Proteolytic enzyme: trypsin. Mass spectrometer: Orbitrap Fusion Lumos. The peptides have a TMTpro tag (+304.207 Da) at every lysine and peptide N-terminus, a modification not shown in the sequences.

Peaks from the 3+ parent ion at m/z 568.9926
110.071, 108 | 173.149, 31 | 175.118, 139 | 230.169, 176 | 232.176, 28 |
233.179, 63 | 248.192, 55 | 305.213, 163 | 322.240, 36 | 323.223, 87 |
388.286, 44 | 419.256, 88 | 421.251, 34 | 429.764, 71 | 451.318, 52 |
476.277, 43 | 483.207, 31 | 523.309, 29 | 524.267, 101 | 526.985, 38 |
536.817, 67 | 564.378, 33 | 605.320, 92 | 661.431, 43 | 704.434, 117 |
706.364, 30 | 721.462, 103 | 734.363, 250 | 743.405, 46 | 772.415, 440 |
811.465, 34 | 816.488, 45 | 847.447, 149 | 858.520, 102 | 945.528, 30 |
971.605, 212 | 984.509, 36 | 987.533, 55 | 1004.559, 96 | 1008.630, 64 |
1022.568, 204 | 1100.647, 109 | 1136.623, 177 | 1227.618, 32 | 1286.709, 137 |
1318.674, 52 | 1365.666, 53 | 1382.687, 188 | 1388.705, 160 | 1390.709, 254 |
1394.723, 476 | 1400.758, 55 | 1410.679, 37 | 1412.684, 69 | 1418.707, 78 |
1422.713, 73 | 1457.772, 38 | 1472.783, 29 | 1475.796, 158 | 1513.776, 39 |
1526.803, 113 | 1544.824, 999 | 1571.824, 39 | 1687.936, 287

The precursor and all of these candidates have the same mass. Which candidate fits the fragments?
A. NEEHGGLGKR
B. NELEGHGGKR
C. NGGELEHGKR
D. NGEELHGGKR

Answer: D, NGEELHGGKR. Matches among the b and y ions: 3 for A, 8 for B, 4 for C and 13 for D.

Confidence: very high
Fragment assignments: 734.36 b4, 971.61 y6, 305.21 whole tag, 847.45 b5, 175.12 y1, 1286.71 y9, 704.43 y4-17, 1100.65 y7, 110.07 Imm-H, 721.46 y4, 858.52 y5, 605.32 b3, 419.26 b1, 429.76 y5(2+), 476.28 b2, 984.51 b6, 421.25 y5-17(2+), 706.36 a4